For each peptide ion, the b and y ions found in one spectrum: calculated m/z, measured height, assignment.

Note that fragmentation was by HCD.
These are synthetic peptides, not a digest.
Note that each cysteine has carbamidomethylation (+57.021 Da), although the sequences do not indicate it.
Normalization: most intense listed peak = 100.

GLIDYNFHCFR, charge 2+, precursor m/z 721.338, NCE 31
> 171.113 (31) <b2>
> 175.119 (14) <y1>
> 284.197 (9) <b3>
> 322.187 (13) <y2>
> 383.676 (4) <y5^2>
> 399.224 (11) <b4>
> 440.698 (8) <y6^2>
> 482.218 (40) <y3>
> 522.229 (28) <y7^2>
> 579.743 (28) <y8^2>
> 619.277 (54) <y4>
> 636.285 (32) <y9^2>
> 692.827 (3) <y10^2>
> 766.345 (47) <y5>
> 823.398 (3) <b7>
> 880.388 (60) <y6>
> 960.457 (3) <b8>
> 1043.452 (55) <y7>
> 1158.479 (100) <y8>
> 1271.563 (24) <y9>

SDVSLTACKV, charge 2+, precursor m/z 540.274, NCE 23
> 118.086 (3) <y1>
> 203.066 (26) <b2>
> 246.181 (14) <y2>
> 302.135 (31) <b3>
> 346.194 (1) <y6^2>
> 389.167 (17) <b4>
> 406.212 (13) <y3>
> 439.244 (18) <y8^2>
> 477.249 (24) <y4>
> 481.734 (2) <b9^2>
> 502.251 (9) <b5>
> 578.297 (67) <y5>
> 603.298 (8) <b6>
> 674.336 (2) <b7>
> 691.381 (36) <y6>
> 778.413 (100) <y7>
> 834.366 (4) <b8>
> 877.481 (25) <y8>
> 962.461 (4) <b9>
> 992.508 (2) <y9>

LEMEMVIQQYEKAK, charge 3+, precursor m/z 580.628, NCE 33
> 147.113 (14) <y1>
> 218.150 (19) <y2>
> 243.134 (100) <b2>
> 346.245 (26) <y3>
> 374.174 (8) <b3>
> 447.738 (5) <y7^2>
> 475.287 (19) <y4>
> 503.217 (5) <b4>
> 504.280 (19) <y8^2>
> 553.814 (18) <y9^2>
> 619.334 (38) <y10^2>
> 634.258 (8) <b5>
> 638.351 (36) <y5>
> 683.855 (28) <y11^2>
> 733.326 (10) <b6>
> 749.376 (78) <y12^2>
> 766.409 (40) <y6>
> 813.897 (22) <y13^2>
> 846.410 (1) <b7>
> 894.468 (59) <y7>
> 1007.552 (75) <y8>
> 1106.620 (29) <y9>
> 1237.661 (18) <y10>
> 1366.703 (7) <y11>

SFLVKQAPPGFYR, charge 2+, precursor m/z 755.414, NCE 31
> 175.119 (7) <y1>
> 235.108 (45) <b2>
> 348.192 (82) <b3>
> 447.260 (13) <b4>
> 532.288 (25) <y9^2>
> 581.822 (9) <y10^2>
> 638.364 (9) <y11^2>
> 639.325 (5) <y5>
> 703.414 (18) <b6>
> 736.378 (100) <y6>
> 774.451 (24) <b7>
> 807.415 (62) <y7>
> 935.473 (84) <y8>
> 1025.578 (5) <b10>
> 1063.568 (56) <y9>
> 1162.637 (13) <y10>
> 1275.721 (2) <y11>